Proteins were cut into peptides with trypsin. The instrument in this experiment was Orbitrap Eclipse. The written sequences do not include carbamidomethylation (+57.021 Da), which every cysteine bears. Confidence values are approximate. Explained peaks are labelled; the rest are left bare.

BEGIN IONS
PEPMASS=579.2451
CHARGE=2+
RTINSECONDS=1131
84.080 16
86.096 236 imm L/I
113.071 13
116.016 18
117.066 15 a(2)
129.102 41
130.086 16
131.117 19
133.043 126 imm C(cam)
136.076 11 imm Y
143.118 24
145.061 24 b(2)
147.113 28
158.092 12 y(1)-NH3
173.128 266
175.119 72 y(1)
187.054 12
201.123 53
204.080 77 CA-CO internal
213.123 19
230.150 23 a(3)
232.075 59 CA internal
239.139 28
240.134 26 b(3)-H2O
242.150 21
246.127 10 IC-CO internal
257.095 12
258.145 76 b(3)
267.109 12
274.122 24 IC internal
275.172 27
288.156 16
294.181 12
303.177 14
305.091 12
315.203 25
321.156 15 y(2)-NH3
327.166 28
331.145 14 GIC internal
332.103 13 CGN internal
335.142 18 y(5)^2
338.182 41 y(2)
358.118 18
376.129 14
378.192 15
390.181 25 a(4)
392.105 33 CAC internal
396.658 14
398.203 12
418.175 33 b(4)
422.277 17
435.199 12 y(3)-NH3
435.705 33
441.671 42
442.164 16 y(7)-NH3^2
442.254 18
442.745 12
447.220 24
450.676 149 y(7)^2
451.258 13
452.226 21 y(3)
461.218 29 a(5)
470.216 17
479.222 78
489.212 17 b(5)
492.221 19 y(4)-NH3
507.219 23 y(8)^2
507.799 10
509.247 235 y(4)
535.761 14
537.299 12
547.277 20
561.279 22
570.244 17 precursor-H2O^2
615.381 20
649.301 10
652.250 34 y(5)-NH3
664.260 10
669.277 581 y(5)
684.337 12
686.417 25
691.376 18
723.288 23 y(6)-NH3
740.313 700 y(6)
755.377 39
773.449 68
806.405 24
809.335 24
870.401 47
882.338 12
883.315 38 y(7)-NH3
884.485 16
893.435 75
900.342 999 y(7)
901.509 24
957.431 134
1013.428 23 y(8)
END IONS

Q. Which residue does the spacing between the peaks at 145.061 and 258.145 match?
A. A gap of 113.084 fits leucine or isoleucine (L/I), residue mass 113.084.

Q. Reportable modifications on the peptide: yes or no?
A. The answer is no.

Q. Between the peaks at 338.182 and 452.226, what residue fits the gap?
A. Observed difference: 114.044. Matching residue: asparagine (N). Residue mass: 114.043.

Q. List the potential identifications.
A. SGICACGNYR
P(correct): 0.99
Competing matches: none found

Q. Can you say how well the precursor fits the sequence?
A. The mass error is +0.2 ppm, as the calculated m/z is 579.2450.

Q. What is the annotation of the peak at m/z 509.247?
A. Peak at m/z 509.247, assigned y(4): the last 4 residues (GNYR), charge 1+.

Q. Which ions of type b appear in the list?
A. b2, b3, b4 and b5.